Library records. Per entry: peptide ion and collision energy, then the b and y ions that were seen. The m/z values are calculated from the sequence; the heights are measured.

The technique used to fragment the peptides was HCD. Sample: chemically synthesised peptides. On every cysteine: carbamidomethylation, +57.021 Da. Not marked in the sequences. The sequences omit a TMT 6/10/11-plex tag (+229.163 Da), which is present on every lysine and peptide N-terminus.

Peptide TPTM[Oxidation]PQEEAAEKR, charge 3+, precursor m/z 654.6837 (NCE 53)
175.119; I=550 <y1> | 266.692; I=270 <y2^2+> | 331.218; I=1000 <b1> | 366.732; I=10 <y4^2+>
402.250; I=140 <y5^2+> | 428.271; I=10 <b2> | 466.772; I=70 <y6^2+> | 529.318; I=370 <b3>
531.293; I=20 <y7^2+> | 532.377; I=220 <y2> | 595.322; I=20 <y8^2+> | 643.849; I=90 <y9^2+>
661.419; I=20 <y3> | 676.354; I=50 <b4> | 732.457; I=40 <y4> | 803.494; I=70 <y5>
932.536; I=60 <y6> | 1061.579; I=50 <y7> | 1189.637; I=40 <y8> | 1286.690; I=50 <y9>

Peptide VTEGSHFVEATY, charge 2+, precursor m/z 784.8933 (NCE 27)
182.081; I=20 <y1> | 283.129; I=50 <y2> | 329.239; I=20 <b1> | 420.724; I=690 <b6^2+>
483.209; I=10 <y4> | 494.258; I=770 <b7^2+> | 543.793; I=500 <b8^2+> | 559.329; I=30 <b3>
608.314; I=1000 <b9^2+> | 616.350; I=20 <b4> | 643.833; I=650 <b10^2+> | 694.356; I=170 <b11^2+>
703.382; I=200 <b5> | 840.441; I=250 <b6> | 987.510; I=140 <b7> | 1086.578; I=80 <b8>
1215.621; I=30 <b9> | 1286.658; I=20 <b10>

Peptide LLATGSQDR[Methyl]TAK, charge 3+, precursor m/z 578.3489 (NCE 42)
343.254; I=1000 <b1> | 359.742; I=750 <y4^2+> | 376.276; I=570 <y1> | 447.313; I=670 <y2>
456.338; I=650 <b2> | 524.801; I=70 <y7^2+> | 527.375; I=540 <b3> | 548.361; I=840 <y3>
553.312; I=140 <y8^2+> | 593.343; I=80 <b9^2+> | 603.836; I=130 <y9^2+> | 628.423; I=320 <b4>
639.354; I=350 <y10^2+> | 679.385; I=110 <b11^2+> | 685.445; I=300 <b5> | 695.896; I=530 <y11^2+>
772.477; I=160 <b6> | 900.535; I=90 <b7> | 1015.562; I=260 <b8> | 1206.664; I=90 <y9>
1277.701; I=70 <y10>